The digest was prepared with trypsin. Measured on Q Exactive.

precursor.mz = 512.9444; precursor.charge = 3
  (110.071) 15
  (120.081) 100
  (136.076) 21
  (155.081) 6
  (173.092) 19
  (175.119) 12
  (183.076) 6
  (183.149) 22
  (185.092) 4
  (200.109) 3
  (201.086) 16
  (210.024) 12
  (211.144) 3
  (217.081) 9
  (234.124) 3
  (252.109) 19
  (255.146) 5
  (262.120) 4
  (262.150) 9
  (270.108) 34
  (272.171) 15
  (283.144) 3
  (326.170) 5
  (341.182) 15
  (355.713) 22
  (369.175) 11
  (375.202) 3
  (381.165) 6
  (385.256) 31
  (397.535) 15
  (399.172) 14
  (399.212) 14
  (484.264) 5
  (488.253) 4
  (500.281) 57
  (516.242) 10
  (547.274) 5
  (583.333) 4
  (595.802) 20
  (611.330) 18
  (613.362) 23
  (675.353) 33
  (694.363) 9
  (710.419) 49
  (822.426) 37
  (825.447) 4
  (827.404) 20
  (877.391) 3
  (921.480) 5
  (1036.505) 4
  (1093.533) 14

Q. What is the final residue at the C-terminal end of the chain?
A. Arginine [R].

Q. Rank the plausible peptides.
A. HNFLVTDPIDIPR - 99%

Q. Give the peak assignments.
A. 110.071 -> immonium H; 120.081 -> immonium F; 175.119 -> y1; 183.149 -> internal PI-28; 211.144 -> internal PI; 217.081 -> internal TD; 234.124 -> internal NF-28; 252.109 -> b2; 255.146 -> y2-17; 262.120 -> internal NF; 272.171 -> y2; 326.170 -> internal DPI; 355.713 -> y6(2+); 375.202 -> internal NFL; 381.165 -> b3-18; 385.256 -> y3; 500.281 -> y4; 583.333 -> a5; 611.330 -> b5; 613.362 -> y5; 694.363 -> b6-18; 710.419 -> y6; 825.447 -> y7; 827.404 -> b7